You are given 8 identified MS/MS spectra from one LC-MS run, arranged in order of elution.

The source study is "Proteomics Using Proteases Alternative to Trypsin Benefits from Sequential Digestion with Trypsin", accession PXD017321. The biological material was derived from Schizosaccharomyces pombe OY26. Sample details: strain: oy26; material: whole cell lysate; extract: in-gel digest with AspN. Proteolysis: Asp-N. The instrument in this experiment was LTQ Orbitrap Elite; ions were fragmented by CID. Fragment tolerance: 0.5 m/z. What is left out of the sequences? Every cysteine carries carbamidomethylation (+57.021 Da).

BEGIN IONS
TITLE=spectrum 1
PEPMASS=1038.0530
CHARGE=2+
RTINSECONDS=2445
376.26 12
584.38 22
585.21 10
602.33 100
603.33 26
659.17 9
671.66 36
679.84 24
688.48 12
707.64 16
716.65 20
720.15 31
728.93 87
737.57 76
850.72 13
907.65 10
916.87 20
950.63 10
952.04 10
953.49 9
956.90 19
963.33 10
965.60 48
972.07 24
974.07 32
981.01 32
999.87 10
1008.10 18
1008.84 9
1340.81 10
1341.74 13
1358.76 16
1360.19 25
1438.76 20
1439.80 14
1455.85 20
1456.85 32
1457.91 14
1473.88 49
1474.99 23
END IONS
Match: DAKRLIGRRYEDPETQK
How sure: 90%
Other possibilities: none
Annotation: 376.26 (y(3)+); 584.38 (b(5)+); 585.21 (b(5)+ isotope); 602.33 (y(5)+); 603.33 (y(5)+ isotope); 850.72 (b(14)++); 981.01 (y(16)++); 1340.81 (b(11)-H2O+); 1341.74 (b(11)-NH3+); 1358.76 (b(11)+); 1455.85 (b(12)-H2O+); 1456.85 (b(12)-NH3+); 1457.91 (b(12)-NH3+ isotope); 1473.88 (b(12)+); 1474.99 (b(12)+ isotope)

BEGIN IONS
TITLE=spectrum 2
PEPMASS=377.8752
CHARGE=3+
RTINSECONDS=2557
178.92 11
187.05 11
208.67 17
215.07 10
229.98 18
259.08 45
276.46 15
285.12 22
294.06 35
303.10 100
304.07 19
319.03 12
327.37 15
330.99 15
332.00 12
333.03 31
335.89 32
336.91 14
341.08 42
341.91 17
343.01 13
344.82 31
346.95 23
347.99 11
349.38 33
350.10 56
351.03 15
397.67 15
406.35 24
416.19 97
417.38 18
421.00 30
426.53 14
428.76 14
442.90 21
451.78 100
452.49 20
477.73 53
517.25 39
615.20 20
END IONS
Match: DNGKSITLARG
How sure: 90%
Other possibilities: none
Annotation: 215.07 (y(2)-NH3+); 229.98 (b(2)+); 259.08 (a(3)+ or y(5)++); 285.12 (y(3)-H2O+); 303.10 (y(3)+); 406.35 (b(8)-H2O++); 416.19 (y(4)+); 417.38 (y(4)+ isotope); 451.78 (y(9)++); 517.25 (y(5)+); 615.20 (b(6)+)

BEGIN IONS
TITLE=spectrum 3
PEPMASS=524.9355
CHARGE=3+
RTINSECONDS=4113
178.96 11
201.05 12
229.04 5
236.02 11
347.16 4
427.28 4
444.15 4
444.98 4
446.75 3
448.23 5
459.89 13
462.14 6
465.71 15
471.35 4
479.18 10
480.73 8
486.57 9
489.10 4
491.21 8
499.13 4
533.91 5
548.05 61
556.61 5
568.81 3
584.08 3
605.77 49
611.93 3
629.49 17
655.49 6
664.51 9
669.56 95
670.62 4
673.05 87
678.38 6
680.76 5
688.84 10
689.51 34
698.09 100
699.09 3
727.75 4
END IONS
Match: DIRAQIRQIDQGC
How sure: 99%
Other possibilities: none
Annotation: 178.96 (y(1)+); 201.05 (a(2)+); 229.04 (b(2)+); 236.02 (y(2)+); 427.28 (b(7)++); 462.14 (y(4)-NH3+); 465.71 (b(12)+++); 479.18 (y(4)+); 491.21 (b(8)++); 548.05 (b(9)++); 605.77 (b(10)++); 669.56 (b(11)++); 673.05 (y(11)++); 688.84 (b(12)-H2O++); 698.09 (b(12)++)

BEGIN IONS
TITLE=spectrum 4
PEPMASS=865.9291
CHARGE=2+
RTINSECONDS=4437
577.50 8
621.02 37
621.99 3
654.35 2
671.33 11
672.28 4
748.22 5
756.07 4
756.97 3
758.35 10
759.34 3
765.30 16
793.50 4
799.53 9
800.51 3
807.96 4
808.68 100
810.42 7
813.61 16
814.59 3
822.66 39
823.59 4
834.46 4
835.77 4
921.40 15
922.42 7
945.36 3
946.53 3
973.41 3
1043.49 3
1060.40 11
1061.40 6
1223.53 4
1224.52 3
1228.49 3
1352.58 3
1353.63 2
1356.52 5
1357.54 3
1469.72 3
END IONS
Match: DFVEYRYSPAQLRS
How sure: 99%
Other possibilities: none
Annotation: 621.02 (y(10)++); 671.33 (y(6)+); 672.28 (y(6)+ isotope); 758.35 (y(7)+); 759.34 (y(7)+ isotope); 799.53 (y(13)-H2O++); 808.68 (y(13)++); 810.42 (b(6)+); 813.61 (b(13)++); 921.40 (y(8)+); 922.42 (y(8)+ isotope); 945.36 (a(7)+); 973.41 (b(7)+); 1043.49 (b(8)-NH3+); 1060.40 (b(8)+); 1061.40 (b(8)+ isotope); 1223.53 (y(10)-NH3+); 1224.52 (y(10)-NH3+ isotope); 1228.49 (b(10)+); 1352.58 (y(11)-NH3+); 1353.63 (y(11)-NH3+ isotope); 1356.52 (b(11)+); 1357.54 (b(11)+ isotope); 1469.72 (b(12)+)

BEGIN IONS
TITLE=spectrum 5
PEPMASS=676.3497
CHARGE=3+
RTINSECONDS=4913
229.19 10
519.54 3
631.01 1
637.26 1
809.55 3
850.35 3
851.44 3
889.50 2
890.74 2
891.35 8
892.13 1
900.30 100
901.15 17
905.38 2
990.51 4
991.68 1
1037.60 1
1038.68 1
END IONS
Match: DLQKEFGATPEKPEEVPL
How sure: 90%
Other possibilities: none
Annotation: 229.19 (y(2)+ or b(2)+); 519.54 (y(9)++); 850.35 (b(15)++); 889.50 (b(8)+); 900.30 (y(16)++ or b(16)++); 990.51 (b(9)+); 991.68 (b(9)+ isotope); 1037.60 (y(9)+); 1038.68 (y(9)+ isotope)

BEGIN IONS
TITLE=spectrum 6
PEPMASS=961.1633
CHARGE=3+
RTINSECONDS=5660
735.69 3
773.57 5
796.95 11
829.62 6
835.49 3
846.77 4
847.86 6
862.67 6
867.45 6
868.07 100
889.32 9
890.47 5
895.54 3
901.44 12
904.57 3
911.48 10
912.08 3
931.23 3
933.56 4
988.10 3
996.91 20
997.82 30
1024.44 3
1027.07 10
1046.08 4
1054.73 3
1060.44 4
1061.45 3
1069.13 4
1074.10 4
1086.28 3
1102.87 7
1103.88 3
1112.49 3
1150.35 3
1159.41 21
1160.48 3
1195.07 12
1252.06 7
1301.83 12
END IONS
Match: DHLKPEVVM(ox)EVVEATKGNPNIANVVY
How sure: 90%
Other possibilities: none
Annotation: 796.95 (b(14)++ or b(22)+++); 868.07 (b(24)+++); 889.32 (y(8)+); 890.47 (y(8)+ isotope); 901.44 (b(8)-NH3+); 911.48 (b(16)++); 996.91 (b(18)++); 1060.44 (y(10)+); 1159.41 (b(21)++); 1195.07 (y(22)++ or b(22)++)

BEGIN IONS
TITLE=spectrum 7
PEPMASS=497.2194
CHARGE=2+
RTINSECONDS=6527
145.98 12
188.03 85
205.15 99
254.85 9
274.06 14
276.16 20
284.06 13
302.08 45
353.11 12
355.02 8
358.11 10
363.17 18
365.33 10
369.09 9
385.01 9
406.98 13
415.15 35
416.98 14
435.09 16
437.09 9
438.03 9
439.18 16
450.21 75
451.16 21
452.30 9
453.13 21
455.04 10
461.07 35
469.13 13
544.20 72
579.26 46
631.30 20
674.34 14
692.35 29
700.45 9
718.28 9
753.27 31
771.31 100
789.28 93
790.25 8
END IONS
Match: DWIESSAW
How sure: 99%
Other possibilities: none
Annotation: 205.15 (y(1)+); 274.06 (a(2)+); 276.16 (y(2)+); 284.06 (b(2)-H2O+); 302.08 (b(2)+); 363.17 (y(3)+); 415.15 (b(3)+); 450.21 (y(4)+); 451.16 (y(4)+ isotope); 544.20 (b(4)+); 579.26 (y(5)+); 631.30 (b(5)+); 674.34 (y(6)-H2O+); 692.35 (y(6)+); 718.28 (b(6)+); 771.31 (b(7)-H2O+); 789.28 (b(7)+); 790.25 (b(7)+ isotope)

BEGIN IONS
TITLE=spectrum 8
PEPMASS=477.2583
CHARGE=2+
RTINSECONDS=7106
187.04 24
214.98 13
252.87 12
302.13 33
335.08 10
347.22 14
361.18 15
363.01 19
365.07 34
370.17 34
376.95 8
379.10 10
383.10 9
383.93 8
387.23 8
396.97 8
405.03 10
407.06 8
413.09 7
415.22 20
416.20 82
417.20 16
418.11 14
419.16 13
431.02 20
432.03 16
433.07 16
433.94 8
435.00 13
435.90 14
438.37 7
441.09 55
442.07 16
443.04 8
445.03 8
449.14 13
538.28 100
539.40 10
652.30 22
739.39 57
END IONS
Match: DVPLINPW
How sure: 90%
Other possibilities: none
Annotation: 187.04 (a(2)+ or y(1)-H2O+); 214.98 (b(2)+); 302.13 (y(2)+); 407.06 (b(4)-H2O+); 416.20 (y(3)+); 417.20 (y(3)+ isotope); 538.28 (b(5)+); 539.40 (b(5)+ isotope); 652.30 (b(6)+); 739.39 (y(6)+)